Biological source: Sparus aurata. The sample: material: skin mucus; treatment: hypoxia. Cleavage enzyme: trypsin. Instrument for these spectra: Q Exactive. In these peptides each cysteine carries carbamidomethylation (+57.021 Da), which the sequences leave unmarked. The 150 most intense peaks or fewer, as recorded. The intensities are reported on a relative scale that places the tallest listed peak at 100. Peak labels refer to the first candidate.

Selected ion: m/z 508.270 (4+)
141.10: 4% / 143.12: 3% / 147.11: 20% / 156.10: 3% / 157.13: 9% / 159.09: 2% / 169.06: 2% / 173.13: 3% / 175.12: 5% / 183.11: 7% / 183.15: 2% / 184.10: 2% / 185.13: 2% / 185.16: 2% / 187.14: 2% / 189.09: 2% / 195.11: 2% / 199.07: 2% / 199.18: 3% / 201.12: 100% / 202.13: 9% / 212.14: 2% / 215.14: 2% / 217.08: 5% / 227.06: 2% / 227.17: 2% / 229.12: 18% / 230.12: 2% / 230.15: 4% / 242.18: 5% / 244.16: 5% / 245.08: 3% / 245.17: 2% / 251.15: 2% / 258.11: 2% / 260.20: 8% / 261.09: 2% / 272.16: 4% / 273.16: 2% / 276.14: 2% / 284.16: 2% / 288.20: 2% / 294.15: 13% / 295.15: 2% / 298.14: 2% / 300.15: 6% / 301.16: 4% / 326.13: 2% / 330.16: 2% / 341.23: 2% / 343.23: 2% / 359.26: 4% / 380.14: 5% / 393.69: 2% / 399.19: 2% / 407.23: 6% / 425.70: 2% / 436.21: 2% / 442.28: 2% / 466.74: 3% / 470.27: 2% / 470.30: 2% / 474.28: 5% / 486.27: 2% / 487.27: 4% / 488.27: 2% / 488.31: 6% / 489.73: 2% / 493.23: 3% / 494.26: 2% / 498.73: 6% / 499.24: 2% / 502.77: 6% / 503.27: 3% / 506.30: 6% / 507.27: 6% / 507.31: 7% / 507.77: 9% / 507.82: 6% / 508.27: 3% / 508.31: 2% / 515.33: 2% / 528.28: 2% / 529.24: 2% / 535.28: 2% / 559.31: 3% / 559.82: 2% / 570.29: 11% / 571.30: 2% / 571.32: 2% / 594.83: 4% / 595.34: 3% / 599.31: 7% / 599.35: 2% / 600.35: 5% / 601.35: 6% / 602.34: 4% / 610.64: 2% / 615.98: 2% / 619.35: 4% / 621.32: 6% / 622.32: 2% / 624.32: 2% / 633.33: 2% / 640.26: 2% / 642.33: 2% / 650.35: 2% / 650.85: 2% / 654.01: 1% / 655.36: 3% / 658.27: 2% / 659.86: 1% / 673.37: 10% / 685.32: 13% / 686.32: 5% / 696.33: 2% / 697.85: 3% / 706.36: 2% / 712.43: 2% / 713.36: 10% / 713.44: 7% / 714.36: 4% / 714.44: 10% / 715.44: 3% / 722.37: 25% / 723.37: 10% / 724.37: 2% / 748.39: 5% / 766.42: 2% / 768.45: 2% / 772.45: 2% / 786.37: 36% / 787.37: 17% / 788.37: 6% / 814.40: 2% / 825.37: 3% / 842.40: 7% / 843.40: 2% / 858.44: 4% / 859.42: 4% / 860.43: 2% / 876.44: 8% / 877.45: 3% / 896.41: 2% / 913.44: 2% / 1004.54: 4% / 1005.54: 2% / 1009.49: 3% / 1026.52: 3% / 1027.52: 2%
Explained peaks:
147.11  y1 +K
260.20  y2 +I
359.26  y3 +V
488.31  y4 +E
619.35  y5 +M
748.39  y6 +E
876.44  y7 +Q
1004.54  y8 +K
502.77  y8^2+
559.31  y9^2+ +L
594.83  y10^2+ +A
615.98  y15^3+
185.13  b2 +AL
341.23  b3 +R
470.27  b4 +E
599.31  b5 +E
713.36  b6 +N
842.40  b7 +E
913.44  b8 +A
1026.52  b9 +L
706.36  b12^2+ +KQE
242.18  y2-H2O
470.30  y4-H2O
858.44  y7-H2O
859.42  y7-NH3
494.26  y8-NH3^2+
650.35  y11-H2O^2+
696.33  b6-NH3
825.37  b7-NH3
896.41  b8-NH3
1009.49  b9-NH3
633.33  b11-NH3^2+
697.85  b12-NH3^2+
157.13  a2
442.28  a4
571.32  a5
814.40  a7
508.27  p^4+
528.28  int. LREE
529.24  int. REEN
503.27  y8^2+ isotope
559.82  y9^2+ isotope
595.34  y10^2+ isotope
650.85  y11-H2O^2+ isotope
714.36  b6 isotope
843.40  b7 isotope
860.43  y7-NH3 isotope
877.45  y7 isotope
1005.54  y8 isotope
1027.52  b9 isotope
Peptide: ALREENEALKQEMEVIK - secure
Formula: C86H148N24O30S
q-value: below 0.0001
Species: Sparus aurata
Precursor neutral mass: 2029.051 Da